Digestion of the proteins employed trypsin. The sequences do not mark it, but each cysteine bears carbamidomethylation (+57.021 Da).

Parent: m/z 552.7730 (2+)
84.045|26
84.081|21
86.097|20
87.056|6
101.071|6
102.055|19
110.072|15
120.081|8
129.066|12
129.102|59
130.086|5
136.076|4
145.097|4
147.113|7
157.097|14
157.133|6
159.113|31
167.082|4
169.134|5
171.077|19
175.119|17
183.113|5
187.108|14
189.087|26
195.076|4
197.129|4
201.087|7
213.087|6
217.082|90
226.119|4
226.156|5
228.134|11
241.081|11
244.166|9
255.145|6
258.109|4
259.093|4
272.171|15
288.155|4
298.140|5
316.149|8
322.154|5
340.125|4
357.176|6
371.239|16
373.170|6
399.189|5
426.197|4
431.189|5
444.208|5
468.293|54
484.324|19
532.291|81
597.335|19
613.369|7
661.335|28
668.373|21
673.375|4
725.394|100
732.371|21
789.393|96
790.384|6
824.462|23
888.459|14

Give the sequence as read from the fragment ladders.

The precursor is at m/z 552.7730, its charge is 2+, and its neutral mass is 1103.531 Da.

y series, reading in from the C-terminus, initial value water plus a proton (19.018):
y1 175.119: +156.101 = R
y2 322.154: +147.035 = M(+15.99)
y4 532.291: +210.137 = a gap consistent with L/I + P
y5 661.335: +129.044 = E
y6 732.371: +71.036 = A
y7 789.393: +57.022 = G
y8 888.459: +99.066 = V
Step from the last y ion to MH+: 216.08 = a gap consistent with D + T, or E + S

In the b series, reading runs from the N-terminus and begins at a proton (1.007):
b2 217.082: +216.075 = a gap consistent with D + T, or E + S
b3 316.149: +99.067 = V
b4 373.170: +57.021 = G
b5 444.208: +71.038 = A

From these steps alone: <216.075>VGAE<210.137>M[+15.9949]R.

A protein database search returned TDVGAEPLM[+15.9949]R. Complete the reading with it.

The gap of 216.075 is TD, calculated 216.075.
The gap of 210.137 is PL, calculated 210.137.
Whole peptide: calculated 1103.528 Da, measured 1103.531.

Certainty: very strong
Identified fragments:
m/z 84.045: imm E-H2O
m/z 86.097: imm L/I
m/z 102.055: imm E
m/z 175.119: y1
m/z 189.087: a2
m/z 217.082: b2
m/z 228.134: internal VGA
m/z 258.109: internal GAE
m/z 288.155: a3
m/z 298.140: b3-H2O
m/z 316.149: b3
m/z 322.154: y2
m/z 357.176: internal VGAE
m/z 371.239: y3-CH4SO
m/z 373.170: b4
m/z 426.197: b5-H2O
m/z 444.208: b5
m/z 468.293: y4-CH4SO
m/z 532.291: y4
m/z 597.335: y5-CH4SO
m/z 661.335: y5
m/z 668.373: y6-CH4SO
m/z 725.394: y7-CH4SO
m/z 732.371: y6
m/z 789.393: y7
m/z 824.462: y8-CH4SO
m/z 888.459: y8